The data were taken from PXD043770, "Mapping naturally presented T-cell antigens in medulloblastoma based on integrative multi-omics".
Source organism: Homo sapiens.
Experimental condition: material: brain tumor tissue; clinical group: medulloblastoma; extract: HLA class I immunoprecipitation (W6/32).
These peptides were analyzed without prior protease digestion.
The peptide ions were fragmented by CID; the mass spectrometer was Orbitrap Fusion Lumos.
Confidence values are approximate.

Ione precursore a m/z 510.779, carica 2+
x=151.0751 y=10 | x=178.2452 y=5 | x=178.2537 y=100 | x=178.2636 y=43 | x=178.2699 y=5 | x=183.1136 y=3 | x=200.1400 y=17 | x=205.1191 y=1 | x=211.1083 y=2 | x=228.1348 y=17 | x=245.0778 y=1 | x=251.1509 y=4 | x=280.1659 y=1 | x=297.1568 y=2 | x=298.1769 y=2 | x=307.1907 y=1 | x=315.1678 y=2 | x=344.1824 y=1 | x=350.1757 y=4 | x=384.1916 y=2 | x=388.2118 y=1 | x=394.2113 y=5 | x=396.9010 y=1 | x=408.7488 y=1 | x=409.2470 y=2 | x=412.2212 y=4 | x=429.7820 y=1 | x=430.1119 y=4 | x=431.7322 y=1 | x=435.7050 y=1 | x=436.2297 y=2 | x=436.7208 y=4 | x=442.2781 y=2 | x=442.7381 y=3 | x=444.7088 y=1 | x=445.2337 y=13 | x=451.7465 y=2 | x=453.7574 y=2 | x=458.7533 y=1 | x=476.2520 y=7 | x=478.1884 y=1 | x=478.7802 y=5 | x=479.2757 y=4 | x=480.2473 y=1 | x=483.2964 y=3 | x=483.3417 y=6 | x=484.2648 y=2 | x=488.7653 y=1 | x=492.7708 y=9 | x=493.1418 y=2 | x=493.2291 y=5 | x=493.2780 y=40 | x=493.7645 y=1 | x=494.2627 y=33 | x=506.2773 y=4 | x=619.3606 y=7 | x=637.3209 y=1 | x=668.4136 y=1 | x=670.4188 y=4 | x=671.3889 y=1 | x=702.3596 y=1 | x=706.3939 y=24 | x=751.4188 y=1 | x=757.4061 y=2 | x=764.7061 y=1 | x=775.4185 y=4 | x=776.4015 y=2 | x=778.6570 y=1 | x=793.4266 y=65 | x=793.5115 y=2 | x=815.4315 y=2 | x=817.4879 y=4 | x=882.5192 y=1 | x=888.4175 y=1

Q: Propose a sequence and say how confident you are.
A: NLSSIRAM[Oxidation]L
ID confidence: confident
Close rivals: nothing close

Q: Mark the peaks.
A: y(7) = 793.4266, y(6) = 706.3939, a(2) = 200.1400, b(2) = 228.1348, b(8)++ = 445.2337, y(5) = 619.3606, prec-CH4SO++ = 478.7802, y(4) = 506.2773, y(3) = 350.1757, b(8)-NH3++ = 436.7208, y(7)-H2O = 775.4185, b(3)-H2O = 297.1568, b(3) = 315.1678, y(4)-CH4SO = 442.2781, y(8)++ = 453.7574, b(2)-NH3 = 211.1083, b(4)-H2O = 384.1916, b(8)-H2O++ = 436.2297, y(7)-NH3 = 776.4015, b(6) = 671.3889, y(7)-H2O++ = 388.2118

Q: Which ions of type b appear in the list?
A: b2, b3, b6 and b8.